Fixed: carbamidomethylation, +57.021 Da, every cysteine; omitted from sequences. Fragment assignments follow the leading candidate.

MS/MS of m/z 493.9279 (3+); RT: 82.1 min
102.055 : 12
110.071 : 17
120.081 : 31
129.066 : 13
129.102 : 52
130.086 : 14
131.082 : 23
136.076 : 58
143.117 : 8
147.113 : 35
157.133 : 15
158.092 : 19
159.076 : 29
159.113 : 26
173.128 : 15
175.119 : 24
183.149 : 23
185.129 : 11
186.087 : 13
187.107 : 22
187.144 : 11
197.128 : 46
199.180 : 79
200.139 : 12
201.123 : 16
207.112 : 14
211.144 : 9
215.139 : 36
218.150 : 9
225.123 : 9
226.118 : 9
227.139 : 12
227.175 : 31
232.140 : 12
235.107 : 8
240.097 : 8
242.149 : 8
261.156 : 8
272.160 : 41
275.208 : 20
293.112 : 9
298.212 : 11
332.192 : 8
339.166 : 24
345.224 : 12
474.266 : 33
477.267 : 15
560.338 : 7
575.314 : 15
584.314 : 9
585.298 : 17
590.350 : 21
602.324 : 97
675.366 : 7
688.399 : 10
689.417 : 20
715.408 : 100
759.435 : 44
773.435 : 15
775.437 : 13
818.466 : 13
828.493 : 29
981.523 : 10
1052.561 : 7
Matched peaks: 102.055 a1, 129.102 y1-H2O, 130.086 y1-NH3, 136.076 imm Y, 147.113 y1, 187.107 y3-NH3^2, 215.139 a2, 225.123 b2-H2O, 275.208 y2, 339.166 b3-H2O, 477.267 y4, 590.350 y5, 689.417 y6, 818.466 y7, 981.523 y8, 1052.561 y9
Matches:
1) EINAAYEVLSDKK (0.99)
Mods: none
Calculated monoisotopic mass: 1478.7617 Da
Matched intensity: 26%
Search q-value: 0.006
Measured neutral mass: 1478.762 Da

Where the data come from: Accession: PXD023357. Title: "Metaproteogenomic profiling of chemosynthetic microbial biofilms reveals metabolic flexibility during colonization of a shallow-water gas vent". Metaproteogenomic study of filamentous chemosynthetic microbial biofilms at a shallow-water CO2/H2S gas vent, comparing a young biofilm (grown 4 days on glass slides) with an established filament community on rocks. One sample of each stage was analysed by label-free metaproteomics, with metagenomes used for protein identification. Sample details: organism: microbial mat metagenome (Epsilon- and Gammaproteobacteria); material: filamentous microbial biofilm; setting: shallow-water marine gas vent, about 3 m depth; extract: total protein, Laemmli buffer and urea, in-gel trypsin digest; method: label-free nanoLC-MS/MS, C18, Q Exactive HF, data-dependent acquisition. Protease used: trypsin.